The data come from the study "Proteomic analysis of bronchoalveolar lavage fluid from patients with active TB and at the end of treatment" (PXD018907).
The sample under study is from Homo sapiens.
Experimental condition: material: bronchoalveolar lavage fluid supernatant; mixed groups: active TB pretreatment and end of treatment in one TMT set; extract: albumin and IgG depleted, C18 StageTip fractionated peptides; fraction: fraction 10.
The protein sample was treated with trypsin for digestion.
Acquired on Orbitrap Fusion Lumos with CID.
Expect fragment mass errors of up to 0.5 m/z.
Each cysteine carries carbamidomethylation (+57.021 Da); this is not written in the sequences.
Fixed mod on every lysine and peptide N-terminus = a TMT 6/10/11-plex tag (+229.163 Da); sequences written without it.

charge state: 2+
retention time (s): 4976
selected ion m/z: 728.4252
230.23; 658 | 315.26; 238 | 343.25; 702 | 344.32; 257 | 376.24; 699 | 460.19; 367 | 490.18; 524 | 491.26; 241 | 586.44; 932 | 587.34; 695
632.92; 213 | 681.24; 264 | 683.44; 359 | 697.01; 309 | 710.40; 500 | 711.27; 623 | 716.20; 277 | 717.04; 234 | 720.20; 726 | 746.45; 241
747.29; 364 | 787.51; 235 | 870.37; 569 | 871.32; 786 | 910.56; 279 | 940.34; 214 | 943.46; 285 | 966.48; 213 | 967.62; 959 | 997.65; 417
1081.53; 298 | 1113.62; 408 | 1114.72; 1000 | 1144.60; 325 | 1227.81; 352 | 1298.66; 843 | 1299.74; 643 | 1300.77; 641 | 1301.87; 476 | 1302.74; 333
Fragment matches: 315.26 = a1, 343.25 = b1, 376.24 = y1, 490.18 = b2, 586.44 = y3, 710.40 = b4, 746.45 = y4, 870.37 = b5, 966.48 = y6, 967.62 = b6, 1113.62 = y7
Assignment: LFGYCPLK
Match confidence: confident
Monoisotopic mass: 1454.8361 Da
Precursor mass error: -0.2 ppm
Explained intensity: 32%
Bond coverage: 6 of 7
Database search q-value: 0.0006
Taxon: Homo sapiens
Neutral mass: 1454.836 Da
Residues the ladder does not order: G3-Y4